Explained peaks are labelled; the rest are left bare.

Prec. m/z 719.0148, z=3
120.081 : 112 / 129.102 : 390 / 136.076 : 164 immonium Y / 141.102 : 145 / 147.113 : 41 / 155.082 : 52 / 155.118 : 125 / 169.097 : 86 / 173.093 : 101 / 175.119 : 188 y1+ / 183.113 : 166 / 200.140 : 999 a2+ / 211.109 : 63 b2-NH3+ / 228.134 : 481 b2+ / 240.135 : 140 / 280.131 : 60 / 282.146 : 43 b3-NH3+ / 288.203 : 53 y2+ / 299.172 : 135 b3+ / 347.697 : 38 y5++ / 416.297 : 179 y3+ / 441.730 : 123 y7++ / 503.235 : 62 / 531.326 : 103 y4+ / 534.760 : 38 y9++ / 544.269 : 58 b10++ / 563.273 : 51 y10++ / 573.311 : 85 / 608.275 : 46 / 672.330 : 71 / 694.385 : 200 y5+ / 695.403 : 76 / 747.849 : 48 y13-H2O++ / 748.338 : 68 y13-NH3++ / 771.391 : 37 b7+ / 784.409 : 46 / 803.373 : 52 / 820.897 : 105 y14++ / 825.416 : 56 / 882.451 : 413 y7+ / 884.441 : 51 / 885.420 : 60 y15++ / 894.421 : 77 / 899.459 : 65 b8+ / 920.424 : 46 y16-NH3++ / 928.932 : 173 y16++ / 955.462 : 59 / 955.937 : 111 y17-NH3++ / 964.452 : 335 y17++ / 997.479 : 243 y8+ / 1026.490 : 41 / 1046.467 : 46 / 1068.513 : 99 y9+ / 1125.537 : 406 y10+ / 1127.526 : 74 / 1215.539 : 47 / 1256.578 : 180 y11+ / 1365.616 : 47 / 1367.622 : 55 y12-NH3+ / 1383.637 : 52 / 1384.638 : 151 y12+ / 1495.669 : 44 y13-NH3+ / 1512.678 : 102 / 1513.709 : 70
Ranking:
#1 NLASEKQQMGADGMYDKLR | 99%
Formula: C89H147N27O31S2 | Calculated monoisotopic mass: 2154.0198 Da | Precursor error: +1.3 ppm | Intensity explained: 68% | Organism: Homo sapiens | Observed mass: 2154.023 Da | Order not shown by the fragments: N1-L2, K6-Q7, G13-M14

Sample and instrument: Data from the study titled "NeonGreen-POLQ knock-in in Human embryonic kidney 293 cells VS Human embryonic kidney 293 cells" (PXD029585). The sample derives from Homo sapiens. Sample conditions: strain: HEK-293T; material: nuclear extract; extract: mNeonGreen-Trap immunoprecipitation. The digestion used trypsin. Spectra were acquired by HCD fragmentation; the instrument was Orbitrap Exploris 480.